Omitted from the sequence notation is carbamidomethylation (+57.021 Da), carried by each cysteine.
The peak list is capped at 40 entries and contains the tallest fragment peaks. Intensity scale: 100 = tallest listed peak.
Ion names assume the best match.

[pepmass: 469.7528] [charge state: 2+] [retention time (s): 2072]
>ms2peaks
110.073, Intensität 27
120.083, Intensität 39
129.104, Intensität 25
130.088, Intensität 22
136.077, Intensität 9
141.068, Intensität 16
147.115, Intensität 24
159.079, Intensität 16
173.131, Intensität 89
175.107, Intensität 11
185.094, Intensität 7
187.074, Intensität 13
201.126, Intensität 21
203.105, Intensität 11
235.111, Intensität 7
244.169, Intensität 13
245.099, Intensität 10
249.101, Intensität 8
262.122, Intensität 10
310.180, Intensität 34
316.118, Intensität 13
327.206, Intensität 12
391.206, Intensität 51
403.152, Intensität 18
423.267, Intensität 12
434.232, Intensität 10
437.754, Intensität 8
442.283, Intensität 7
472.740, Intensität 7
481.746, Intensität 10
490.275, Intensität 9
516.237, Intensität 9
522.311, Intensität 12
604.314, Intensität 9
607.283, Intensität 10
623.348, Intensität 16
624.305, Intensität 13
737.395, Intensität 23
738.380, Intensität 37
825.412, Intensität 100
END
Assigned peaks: y1-H2O (129.104), y1-NH3 (130.088), Imm-Y (136.077), y1 (147.115), int(N(deam)A-CO) (159.079), a2 (173.131), int(N(deam)A) (187.074), b2 (201.126), y2 (310.180), int(N(deam)AE) (316.118), int(SN(deam)AE) (403.152), y3 (423.267), b5 (516.237), y5 (623.348), y6 (738.380), y7 (825.412)
Best match: ISN(deam)AEIYK
Reliability: 0.99
Mods: deamidation on N3
Elemental formula: C42H67N9O15
Monoisotopic mass: 937.4757 Da
Error: +16.4 ppm
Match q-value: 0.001
Organism: Carnobacterium maltaromaticum
Measured neutral mass: 937.491 Da

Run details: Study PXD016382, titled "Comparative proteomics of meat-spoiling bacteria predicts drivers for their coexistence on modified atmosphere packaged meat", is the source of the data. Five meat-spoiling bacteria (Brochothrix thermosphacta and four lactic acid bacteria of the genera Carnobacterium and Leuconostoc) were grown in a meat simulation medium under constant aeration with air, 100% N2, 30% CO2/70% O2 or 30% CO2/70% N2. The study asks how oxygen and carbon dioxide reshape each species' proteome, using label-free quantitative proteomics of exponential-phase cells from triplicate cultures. Experimental condition: material: bacterial cells; medium: meat simulation medium; time: exponential growth phase. enzyme=trypsin. Acquired on Q Exactive HF-X with HCD.